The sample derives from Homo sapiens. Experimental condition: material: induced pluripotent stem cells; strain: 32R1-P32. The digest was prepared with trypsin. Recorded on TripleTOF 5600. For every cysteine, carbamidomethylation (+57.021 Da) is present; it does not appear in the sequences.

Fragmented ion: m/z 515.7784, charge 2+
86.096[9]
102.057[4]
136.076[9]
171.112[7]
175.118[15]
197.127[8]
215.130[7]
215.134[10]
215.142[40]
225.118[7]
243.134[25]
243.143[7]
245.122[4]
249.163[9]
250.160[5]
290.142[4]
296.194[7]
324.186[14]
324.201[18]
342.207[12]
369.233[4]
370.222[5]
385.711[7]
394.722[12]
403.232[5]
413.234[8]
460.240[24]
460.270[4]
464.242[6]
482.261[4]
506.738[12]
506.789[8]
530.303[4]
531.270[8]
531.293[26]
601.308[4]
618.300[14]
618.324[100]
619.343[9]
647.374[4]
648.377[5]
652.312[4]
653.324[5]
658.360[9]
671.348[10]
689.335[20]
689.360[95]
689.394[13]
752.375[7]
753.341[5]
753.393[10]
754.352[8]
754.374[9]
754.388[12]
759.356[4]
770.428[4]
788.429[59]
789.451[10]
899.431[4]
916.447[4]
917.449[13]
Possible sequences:
  ELVASAGLDR (confidence 99%)
Formula: C43H75N13O16
Calculated mass: 1029.5455 Da
Precursor mass error: -3.1 ppm
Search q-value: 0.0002
Source protein: WD repeat-containing protein 48 (WDR48, Q8TAF3)
Organism: Homo sapiens
Order not fixed by the main ion series: E1-L2, A6-G7
Peak labels:
86.096: immonium L/I
102.057: a1
171.112: internal VA
175.118: y1
215.142: a2
243.134: b2
290.142: y2
324.186: b3-H2O
342.207: b3
385.711: y8-H2O 2+
394.722: y8 2+
403.232: y3
413.234: b4
482.261: b5-H2O
531.293: y5
618.324: y6
671.348: y7-H2O
689.360: y7
770.428: y8-H2O
788.429: y8